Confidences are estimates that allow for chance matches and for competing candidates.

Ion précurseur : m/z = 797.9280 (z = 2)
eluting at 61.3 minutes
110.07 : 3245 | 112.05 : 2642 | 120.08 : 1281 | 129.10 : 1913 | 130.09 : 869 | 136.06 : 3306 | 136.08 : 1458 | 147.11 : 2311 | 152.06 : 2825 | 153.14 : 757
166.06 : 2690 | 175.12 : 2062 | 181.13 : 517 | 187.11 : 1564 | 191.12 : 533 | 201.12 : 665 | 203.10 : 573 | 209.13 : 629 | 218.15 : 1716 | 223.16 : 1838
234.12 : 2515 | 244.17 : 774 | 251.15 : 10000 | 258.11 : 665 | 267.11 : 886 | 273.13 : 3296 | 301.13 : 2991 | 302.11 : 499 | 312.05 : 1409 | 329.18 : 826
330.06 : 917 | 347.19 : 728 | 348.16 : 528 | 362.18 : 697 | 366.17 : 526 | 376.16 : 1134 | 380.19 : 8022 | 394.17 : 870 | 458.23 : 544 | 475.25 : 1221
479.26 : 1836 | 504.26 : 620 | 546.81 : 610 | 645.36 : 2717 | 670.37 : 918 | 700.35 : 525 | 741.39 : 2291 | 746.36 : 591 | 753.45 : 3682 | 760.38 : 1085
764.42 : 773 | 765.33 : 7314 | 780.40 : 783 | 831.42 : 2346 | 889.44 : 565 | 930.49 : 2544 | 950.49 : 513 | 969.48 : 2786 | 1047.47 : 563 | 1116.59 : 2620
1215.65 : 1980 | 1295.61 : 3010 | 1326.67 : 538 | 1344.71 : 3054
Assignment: LHEVK[+58.0055]VADGLQEAK
Confidence: medium
Could also be: n/a
Observed mass: 1593.841 Da
Annotation:
110.07 → imm H
129.10 → y1-H2O
130.09 → y1-NH3
147.11 → y1
201.12 → y2-NH3
218.15 → y2
223.16 → a2
251.15 → b2
258.11 → QE internal
267.11 → HE internal
329.18 → y3-H2O
347.19 → y3
348.16 → HEV-H2O internal
362.18 → b3-H2O
366.17 → HEV internal
380.19 → b3
458.23 → y4-NH3
475.25 → y4
479.26 → b4
504.26 → b9++
645.36 → y6
741.39 → y13++
760.38 → y7
764.42 → b6
831.42 → y8
930.49 → y9
950.49 → b8
1116.59 → y10
1215.65 → y11
1326.67 → y12-H2O
1344.71 → y12

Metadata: Organisms in this study: Caenorhabditis elegans and Homo sapiens. Proteolytic enzyme: trypsin. Fragment spectra were generated by HCD and measured on Q Exactive HF.